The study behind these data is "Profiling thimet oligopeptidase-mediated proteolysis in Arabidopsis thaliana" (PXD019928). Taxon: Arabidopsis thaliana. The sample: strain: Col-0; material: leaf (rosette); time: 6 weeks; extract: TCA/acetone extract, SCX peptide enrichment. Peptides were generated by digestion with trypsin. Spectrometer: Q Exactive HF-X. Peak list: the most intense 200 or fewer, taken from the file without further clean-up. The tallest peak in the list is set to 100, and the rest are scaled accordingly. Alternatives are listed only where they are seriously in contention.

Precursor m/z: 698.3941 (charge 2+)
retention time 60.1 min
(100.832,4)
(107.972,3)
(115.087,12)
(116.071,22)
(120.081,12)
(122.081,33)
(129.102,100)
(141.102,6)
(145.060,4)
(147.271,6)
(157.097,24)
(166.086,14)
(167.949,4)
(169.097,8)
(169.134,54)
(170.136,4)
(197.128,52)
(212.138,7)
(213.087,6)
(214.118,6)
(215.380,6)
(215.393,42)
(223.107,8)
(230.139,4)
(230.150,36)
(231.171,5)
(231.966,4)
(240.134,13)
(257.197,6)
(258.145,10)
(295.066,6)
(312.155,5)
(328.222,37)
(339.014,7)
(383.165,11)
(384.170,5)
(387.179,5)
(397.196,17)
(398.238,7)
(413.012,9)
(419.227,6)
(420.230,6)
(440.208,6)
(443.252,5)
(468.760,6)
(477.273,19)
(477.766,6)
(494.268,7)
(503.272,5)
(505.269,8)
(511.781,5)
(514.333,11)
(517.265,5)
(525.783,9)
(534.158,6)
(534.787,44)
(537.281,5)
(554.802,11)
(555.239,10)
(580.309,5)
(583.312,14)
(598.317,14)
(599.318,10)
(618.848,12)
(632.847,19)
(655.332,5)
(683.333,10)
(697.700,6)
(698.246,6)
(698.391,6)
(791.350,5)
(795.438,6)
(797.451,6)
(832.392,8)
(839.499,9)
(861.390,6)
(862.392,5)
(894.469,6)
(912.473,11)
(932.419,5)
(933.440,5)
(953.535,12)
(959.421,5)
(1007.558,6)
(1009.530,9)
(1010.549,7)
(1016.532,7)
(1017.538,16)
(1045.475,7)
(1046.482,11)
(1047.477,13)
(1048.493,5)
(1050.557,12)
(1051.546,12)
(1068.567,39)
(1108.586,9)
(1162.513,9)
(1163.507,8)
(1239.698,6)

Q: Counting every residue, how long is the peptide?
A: The peptide is 13 residues long.

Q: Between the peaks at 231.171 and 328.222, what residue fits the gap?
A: They sit 97.051 apart, and that matches proline (P) (residue mass 97.053).

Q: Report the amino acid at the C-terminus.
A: The residue is leucine or isoleucine (L/I).

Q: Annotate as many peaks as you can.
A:
231.171  y(2)
328.222  y(3)
443.252  y(4)
1010.549  y(9)
1239.698  y(11)
157.097  b(2)
258.145  b(3)
514.333  b(5)
839.499  b(8)
953.535  b(9)
477.273  b(9)^2+
1068.567  b(10)
534.787  b(10)^2+
583.312  b(11)^2+
632.847  b(12)^2+
240.134  b(3)-H2O
468.760  b(9)-NH3^2+
1050.557  b(10)-H2O
1051.546  b(10)-NH3
525.783  b(10)-H2O^2+
129.102  a(2)
230.150  a(3)
698.391  precursor^2+
312.155  internal-DPV
555.239  internal-PDLND

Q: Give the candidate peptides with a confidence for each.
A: GVTKKPDLNDPVL
Reliability: 99%
Could also be: none close

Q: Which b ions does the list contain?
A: b2, b3, b5, b8, b9, b10, b11 and b12.

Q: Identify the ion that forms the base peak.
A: Ion: a(2). m/z: 129.102. Corresponds to the first 2 residues (GV), charge 1+, minus CO.

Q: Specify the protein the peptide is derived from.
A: Cytochrome b6-f complex subunit 4 (petD, P56774), residues 2 to 14.